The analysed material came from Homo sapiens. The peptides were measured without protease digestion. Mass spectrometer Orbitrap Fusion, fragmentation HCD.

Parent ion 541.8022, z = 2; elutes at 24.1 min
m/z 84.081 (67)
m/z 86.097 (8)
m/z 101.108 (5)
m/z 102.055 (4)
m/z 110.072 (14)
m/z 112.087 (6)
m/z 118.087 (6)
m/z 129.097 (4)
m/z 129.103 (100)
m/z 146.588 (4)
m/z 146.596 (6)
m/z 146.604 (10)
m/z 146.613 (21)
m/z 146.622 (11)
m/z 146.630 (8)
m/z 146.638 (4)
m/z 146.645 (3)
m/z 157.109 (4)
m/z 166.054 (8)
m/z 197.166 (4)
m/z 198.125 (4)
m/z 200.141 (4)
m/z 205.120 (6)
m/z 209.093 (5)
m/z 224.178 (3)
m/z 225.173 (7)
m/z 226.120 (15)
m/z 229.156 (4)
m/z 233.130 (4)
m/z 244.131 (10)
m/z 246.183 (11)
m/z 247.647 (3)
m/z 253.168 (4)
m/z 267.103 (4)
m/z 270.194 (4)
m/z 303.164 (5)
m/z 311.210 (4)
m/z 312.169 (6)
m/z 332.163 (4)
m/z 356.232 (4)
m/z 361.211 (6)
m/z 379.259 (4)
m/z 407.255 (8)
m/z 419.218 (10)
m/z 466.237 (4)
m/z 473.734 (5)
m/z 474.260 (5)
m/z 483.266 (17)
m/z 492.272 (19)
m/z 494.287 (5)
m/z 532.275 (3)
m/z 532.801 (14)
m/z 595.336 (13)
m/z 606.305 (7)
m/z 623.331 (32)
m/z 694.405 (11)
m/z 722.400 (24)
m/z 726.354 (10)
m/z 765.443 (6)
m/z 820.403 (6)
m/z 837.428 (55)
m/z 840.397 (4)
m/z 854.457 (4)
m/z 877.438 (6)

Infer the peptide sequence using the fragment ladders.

The precursor's neutral mass is 1081.590 Da, given m/z 541.8022 and charge 2+.

Series: y; read from: C-terminus; start: water plus a proton (19.018):
y1 118.087: +99.069 = V
y2 246.183: +128.096 = K
y3 361.211: +115.028 = D
From the last y ion up to MH+: 721.39 = a gap (residues unknown)

b series | from N-terminus | start H+ (1.007):
b2 270.194: +269.187 = a gap consistent with L/I + R
b3 407.255: +137.061 = H
b4 494.287: +87.032 = S
b5 623.331: +129.044 = E
b6 722.400: +99.069 = V
b7 837.428: +115.028 = D
MH+ - H2O - last b ion: 227.16 = a gap consistent with K + V

Together the steps give [269.187 Da]HSEVDKV, with each open stretch written as its mass.

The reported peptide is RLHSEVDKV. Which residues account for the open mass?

Gap 269.187 -> RL (269.185)
Calculated mass 1081.588 Da; observed 1081.590 Da.

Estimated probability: 99%
Matched peaks:
118.087: y1
246.183: y2
361.211: y3
270.194: b2
407.255: b3
494.287: b4
247.647: b4^2+
623.331: b5
312.169: b5^2+
722.400: b6
837.428: b7
419.218: b7^2+
483.266: b8^2+
229.156: y2-17
253.168: b2-17
606.305: b5-17
303.164: b5-18^2+
820.403: b7-17
474.260: b8-18^2+
379.259: a3
595.336: a5
694.405: a6
532.801: p-18^2+
84.081: K-17 immonium
86.097: L/I immonium
101.108: K immonium
102.055: E immonium
110.072: H immonium
112.087: R-17 immonium
Probable second peptide in the scan: KLNPYAKTM(ox), charge 2, m/z 541.29; its peaks: y1 166.054, y2 267.103, b3 356.232, y4 466.237, y6 726.354, y7 840.397